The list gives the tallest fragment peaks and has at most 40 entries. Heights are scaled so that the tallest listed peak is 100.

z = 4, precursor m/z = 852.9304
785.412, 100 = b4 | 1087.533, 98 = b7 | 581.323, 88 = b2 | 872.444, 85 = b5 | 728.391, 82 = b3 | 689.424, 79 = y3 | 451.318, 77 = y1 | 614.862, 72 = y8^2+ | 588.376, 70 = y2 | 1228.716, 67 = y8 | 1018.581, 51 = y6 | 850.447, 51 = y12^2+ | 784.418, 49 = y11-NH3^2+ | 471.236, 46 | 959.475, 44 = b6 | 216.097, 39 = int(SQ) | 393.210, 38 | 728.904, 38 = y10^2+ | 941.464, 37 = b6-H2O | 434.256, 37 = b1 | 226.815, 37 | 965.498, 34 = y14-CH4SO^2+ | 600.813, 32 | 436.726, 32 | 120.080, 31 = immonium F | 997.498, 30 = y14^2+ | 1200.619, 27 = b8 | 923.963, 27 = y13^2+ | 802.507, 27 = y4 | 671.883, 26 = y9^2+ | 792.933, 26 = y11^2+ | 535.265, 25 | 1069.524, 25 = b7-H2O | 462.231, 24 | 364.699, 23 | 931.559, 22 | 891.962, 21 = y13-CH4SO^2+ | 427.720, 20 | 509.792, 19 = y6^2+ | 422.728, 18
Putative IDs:
  [+304.2071]-EFFGSSQLSQFM[+15.9949]DQNNPLSEITHK[+304.2071] (firm)
Modified residues: a TMTpro tag on the N-terminus, oxidation on M12 and a TMTpro tag on K24
Calculated monoisotopic mass: 3407.6953 Da
Precursor mass error: -0.8 ppm
Explained intensity: 82%
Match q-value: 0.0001
Observed mass: 3407.692 Da
Residues whose order the peaks leave open: S9-Q10, P17-L18, S19-E20

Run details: Digestion protease: trypsin. The instrument in this experiment was Orbitrap Fusion Lumos.